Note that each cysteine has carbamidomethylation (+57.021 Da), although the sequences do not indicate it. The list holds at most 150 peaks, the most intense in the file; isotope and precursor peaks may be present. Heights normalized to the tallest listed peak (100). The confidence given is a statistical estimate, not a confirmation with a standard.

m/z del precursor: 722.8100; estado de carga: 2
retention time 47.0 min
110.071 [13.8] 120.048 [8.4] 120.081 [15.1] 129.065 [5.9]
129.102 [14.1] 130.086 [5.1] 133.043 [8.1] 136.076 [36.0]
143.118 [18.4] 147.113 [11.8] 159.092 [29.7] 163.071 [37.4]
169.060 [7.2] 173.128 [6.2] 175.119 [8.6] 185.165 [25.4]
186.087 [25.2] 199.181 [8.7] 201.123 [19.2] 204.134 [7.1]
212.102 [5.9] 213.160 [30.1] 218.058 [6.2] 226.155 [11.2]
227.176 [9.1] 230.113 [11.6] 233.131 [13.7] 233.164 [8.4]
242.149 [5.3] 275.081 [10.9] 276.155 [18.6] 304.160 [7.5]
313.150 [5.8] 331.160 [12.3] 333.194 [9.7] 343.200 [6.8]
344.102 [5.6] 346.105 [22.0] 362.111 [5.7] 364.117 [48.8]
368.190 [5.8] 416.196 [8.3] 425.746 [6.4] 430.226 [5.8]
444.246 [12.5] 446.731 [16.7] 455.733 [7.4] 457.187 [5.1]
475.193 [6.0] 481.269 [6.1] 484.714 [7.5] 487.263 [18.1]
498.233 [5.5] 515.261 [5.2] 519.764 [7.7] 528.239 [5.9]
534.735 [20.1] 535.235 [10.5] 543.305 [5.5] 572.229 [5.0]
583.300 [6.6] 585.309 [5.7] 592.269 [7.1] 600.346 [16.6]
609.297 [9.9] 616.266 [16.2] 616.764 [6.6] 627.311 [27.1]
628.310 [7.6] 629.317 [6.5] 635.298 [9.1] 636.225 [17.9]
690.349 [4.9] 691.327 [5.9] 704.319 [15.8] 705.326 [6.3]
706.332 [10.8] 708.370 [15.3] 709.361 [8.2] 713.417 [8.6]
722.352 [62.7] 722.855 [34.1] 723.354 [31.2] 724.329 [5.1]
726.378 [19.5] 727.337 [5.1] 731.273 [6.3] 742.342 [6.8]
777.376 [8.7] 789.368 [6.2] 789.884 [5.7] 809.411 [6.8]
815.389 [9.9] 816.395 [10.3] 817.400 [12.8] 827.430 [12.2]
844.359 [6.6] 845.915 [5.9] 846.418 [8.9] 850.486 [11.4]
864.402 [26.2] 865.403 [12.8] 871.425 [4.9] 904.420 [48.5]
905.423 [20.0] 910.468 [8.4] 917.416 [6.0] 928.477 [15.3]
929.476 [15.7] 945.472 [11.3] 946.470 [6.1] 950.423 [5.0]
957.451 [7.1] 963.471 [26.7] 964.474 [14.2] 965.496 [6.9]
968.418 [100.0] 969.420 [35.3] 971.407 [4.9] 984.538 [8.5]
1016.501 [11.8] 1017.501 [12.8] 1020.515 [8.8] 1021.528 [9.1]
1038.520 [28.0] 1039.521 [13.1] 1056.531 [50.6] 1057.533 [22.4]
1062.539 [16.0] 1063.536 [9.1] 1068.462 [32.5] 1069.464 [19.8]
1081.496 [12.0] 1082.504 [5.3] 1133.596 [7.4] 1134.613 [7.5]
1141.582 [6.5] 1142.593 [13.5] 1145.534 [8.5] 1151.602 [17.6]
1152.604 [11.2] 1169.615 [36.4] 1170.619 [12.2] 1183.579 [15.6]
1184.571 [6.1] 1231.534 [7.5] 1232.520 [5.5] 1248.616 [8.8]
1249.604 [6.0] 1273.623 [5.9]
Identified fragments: 147.11 [y1], 333.19 [y2], 968.42 [y7], 484.71 [y7^2], 1081.50 [y8], 364.12 [b3], 129.10 [y1-H2O], 130.09 [y1-NH3], 904.42 [y7-CH4SO], 1017.50 [y8-CH4SO], 346.11 [b3-H2O], 120.08 [imm(F)], 159.09 [imm(W)], 905.42 [y7-CH4SO M+1], 969.42 [y7 M+1], 1082.50 [y8 M+1]
Call: DTM[+15.9949]IPM[+15.9949]EFDWK
Posterior probability: 0.90
Next best: nothing close
Formula: C64H93N13O21S2 | Precursor mass error: +0.3 ppm | Backbone bonds with an ion: 4 of 10 | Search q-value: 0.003 | Order not fixed by the main ion series: D1-M3, P5-D9
Probably co-isolated: GQGPTSVVTTQIISG, charge 2, m/z 722.89; its peaks: 163.07 [y2], 186.09 [b2], 276.16 [y3], 528.24 [b6], 627.31 [b7], 726.38 [b8], 827.43 [b9], 928.48 [b10], 1056.53 [b11], 1169.62 [b12]

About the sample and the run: Source organism: Scophthalmus maximus. Recorded for this sample: material: liver lipid droplets; time: 48 hours post-injection; treatment: PBS injection (control). The proteins had been digested by trypsin. Fragmentation was carried out by HCD, with Q Exactive HF as the instrument.